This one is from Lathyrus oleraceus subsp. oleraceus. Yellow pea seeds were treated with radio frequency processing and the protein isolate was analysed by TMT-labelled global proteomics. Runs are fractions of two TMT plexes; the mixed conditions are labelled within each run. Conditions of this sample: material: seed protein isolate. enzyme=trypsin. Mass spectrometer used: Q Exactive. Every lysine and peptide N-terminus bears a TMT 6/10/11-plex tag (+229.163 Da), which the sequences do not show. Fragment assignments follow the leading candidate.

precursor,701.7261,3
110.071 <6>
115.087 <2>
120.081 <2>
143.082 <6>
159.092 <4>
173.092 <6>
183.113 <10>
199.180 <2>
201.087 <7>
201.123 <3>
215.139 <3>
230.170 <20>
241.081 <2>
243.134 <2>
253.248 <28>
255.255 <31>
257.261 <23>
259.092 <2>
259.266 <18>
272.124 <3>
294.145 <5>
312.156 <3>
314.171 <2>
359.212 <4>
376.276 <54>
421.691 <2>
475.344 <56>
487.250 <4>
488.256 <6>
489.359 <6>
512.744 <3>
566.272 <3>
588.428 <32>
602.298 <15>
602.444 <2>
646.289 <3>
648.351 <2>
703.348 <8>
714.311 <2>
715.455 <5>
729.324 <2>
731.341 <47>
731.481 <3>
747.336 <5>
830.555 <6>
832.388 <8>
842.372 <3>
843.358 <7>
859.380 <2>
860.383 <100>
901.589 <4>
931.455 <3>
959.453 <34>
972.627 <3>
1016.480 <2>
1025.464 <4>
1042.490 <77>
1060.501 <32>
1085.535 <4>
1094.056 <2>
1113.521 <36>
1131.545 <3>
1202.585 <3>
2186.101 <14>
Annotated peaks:
860.383	b5
1042.490	b7-H2O
475.344	y2
376.276	y1
731.341	b4
1113.521	b8-H2O
959.453	b6
1060.501	b7
588.428	y3
230.170	intact tag
602.298	b3
183.113	int VT-H2O
703.348	a4
832.388	a5
843.358	b5-NH3
201.087	int AE
830.555	y5
173.092	int TA
488.256	b2
143.082	int AA
901.589	y6
359.212	b1
842.372	b5-H2O
1131.545	b8
931.455	a6
201.123	int VT
215.139	int EL-CO
272.124	int AAE
972.627	y7
259.092	int EE
314.171	int AEL
714.311	b4-NH3
243.134	int EL
241.081	int EE-H2O
115.087	int AA-CO
Possible sequences:
* EENEEVTAAAELLVK (prob. 0.99)
Modified residues: only the fixed ones; Precursor mass error: +2.5 ppm; Backbone bonds with an ion: 13 of 14; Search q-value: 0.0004; Source protein: Ran-binding protein 1 c (KIW84_012648, A0A9D5BI24); Organism: Pisum sativum; Precursor neutral mass: 2102.156 Da